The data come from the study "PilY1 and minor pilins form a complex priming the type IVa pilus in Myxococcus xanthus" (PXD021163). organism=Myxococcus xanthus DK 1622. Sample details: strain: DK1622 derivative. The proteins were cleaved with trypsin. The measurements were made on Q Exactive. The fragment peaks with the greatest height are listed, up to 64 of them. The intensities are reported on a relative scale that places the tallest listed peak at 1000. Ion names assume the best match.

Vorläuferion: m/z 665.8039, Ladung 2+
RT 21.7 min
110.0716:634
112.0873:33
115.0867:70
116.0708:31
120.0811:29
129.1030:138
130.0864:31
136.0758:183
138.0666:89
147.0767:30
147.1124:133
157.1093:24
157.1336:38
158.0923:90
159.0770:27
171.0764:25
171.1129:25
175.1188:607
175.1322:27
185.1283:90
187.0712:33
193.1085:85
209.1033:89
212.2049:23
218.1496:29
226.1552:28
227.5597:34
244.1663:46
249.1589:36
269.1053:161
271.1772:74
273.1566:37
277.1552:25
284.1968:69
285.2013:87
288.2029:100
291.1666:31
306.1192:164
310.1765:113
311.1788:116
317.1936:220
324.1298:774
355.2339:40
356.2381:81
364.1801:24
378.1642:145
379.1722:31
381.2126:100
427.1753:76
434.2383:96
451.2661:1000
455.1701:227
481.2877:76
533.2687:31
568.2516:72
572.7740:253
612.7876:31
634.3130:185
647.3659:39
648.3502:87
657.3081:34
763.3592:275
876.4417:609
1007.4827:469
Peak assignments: 324.1298 [b3], 110.0716 [immonium H], 876.4417 [y8], 175.1188 [y1], 1007.4827 [y9], 763.3592 [y7], 572.7740 [y10++], 455.1701 [b4], 317.1936 [y3], 634.3130 [y6], 306.1192 [b3-H2O], 269.1053 [internal HM], 158.0923 [y1-NH3], 209.1033 [internal AH], 427.1753 [a4], 568.2516 [b5], 112.0873 [immonium R-NH3], 187.0712 [b2], 533.2687 [y5], 159.0770 [a2], 157.1093 [y1-H2O]
Candidate: DAHMLETTDAAR (prob. 99%)
Mods: none
Elemental formula: C53H87N17O21S
Precursor mass error: -3.8 ppm
Share of listed intensity explained: 58%
Protein: Lipid/polyisoprenoid-binding YceI-like domain-containing protein (MXAN_7382, Q1CVT4)
Residues: 85-96
Measured neutral mass: 1329.593 Da
Stretches of unproven order: D1-A2, T8-D9